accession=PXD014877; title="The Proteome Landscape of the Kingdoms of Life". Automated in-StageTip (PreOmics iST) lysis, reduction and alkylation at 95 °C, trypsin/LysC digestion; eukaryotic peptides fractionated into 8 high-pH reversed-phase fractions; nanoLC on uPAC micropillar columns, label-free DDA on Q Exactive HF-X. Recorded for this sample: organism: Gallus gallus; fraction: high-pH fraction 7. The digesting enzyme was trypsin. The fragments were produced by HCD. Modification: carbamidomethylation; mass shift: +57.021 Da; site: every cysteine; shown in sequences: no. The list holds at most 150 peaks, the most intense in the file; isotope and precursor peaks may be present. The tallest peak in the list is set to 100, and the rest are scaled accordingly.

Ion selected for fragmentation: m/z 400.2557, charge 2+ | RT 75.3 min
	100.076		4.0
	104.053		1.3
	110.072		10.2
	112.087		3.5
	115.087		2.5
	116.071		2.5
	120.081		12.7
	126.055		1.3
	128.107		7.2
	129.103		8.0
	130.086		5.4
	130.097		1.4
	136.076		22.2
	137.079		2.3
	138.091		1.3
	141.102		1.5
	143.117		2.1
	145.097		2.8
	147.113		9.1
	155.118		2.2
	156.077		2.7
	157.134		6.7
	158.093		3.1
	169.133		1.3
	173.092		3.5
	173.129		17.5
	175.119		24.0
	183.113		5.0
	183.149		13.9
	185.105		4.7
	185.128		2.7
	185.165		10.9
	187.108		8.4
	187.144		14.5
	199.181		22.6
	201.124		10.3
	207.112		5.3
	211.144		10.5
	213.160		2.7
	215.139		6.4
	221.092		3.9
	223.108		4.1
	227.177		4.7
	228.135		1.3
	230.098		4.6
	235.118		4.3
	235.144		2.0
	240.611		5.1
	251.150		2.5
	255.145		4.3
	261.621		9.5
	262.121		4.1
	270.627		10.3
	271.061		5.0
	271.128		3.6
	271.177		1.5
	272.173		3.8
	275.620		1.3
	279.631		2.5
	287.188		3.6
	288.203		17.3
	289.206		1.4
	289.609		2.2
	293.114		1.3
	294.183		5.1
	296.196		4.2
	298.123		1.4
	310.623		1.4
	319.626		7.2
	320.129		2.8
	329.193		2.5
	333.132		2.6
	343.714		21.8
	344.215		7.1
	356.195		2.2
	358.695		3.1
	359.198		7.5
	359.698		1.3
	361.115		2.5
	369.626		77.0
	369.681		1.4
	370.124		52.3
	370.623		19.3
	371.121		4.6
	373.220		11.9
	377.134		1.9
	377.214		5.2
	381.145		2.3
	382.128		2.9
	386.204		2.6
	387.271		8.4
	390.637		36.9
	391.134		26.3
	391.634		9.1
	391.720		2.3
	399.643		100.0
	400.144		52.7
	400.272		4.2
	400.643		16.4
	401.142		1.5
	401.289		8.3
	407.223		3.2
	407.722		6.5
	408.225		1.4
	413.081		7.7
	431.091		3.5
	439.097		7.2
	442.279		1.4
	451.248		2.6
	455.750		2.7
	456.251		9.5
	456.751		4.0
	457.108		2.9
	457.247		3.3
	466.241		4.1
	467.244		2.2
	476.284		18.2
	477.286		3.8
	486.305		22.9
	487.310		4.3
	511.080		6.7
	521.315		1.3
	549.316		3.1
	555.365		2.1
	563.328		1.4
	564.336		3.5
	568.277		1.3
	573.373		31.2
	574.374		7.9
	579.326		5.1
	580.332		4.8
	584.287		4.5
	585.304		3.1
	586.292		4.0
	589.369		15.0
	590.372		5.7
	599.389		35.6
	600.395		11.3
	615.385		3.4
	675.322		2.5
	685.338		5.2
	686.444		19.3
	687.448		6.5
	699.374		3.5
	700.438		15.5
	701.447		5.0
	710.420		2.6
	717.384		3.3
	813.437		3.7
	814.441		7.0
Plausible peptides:
* VTLITPR | 0.98
Chemical formula: C36H66N10O10
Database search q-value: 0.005
Observed mass: 798.497 Da
Order not shown by the fragments: none
Identified fragments: 175.119 -> y1, 272.173 -> y2, 373.220 -> y3, 486.305 -> y4, 599.389 -> y5, 700.438 -> y6, 201.124 -> b2, 158.093 -> y1-NH3, 255.145 -> y2-NH3, 356.195 -> y3-NH3, 235.144 -> y4-NH3^2, 183.113 -> b2-H2O, 296.196 -> b3-H2O, 173.129 -> a2, 112.087 -> imm. R-NH3, 487.310 -> y4 isotope, 600.395 -> y5 isotope, 701.447 -> y6 isotope